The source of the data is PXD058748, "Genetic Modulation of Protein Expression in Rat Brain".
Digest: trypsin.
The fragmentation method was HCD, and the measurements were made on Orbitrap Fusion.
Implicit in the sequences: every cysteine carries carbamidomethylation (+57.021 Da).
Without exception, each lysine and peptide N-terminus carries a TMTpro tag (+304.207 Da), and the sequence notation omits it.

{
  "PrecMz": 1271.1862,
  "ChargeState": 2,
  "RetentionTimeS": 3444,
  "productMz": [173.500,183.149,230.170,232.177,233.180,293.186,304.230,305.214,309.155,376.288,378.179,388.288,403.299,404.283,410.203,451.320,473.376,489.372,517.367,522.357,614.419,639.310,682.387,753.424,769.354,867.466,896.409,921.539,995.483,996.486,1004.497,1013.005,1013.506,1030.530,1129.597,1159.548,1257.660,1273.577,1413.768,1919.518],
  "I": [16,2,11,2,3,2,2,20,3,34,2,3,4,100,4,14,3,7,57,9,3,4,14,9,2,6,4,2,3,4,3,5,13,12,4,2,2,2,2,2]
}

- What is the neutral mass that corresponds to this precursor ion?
  2540.358 Da, calculated as (m/z − 1.00728) × 2.

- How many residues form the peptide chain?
  17 amino acid residues.

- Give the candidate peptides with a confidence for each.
  1) VLPPNTTQEQVYNACAK (99%)

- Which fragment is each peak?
  b1 = 404.283, b2 = 517.367, a1 = 376.288, whole tag = 305.214, y1 = 451.320, y3 = 682.387, y6-NH3 = 1013.506, y6 = 1030.530, y2 = 522.357, y4 = 753.424, a2 = 489.372, y5 = 867.466, y15^2 = 1013.005, y7 = 1129.597, internal-PPNT = 410.203, internal-PPNTTQ = 639.310, b3 = 614.419, internal-PPN = 309.155, y15-NH3^2 = 1004.497, y8 = 1257.660

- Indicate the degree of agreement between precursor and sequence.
  Against the calculated m/z of 1271.1850, the error is +1.0 ppm.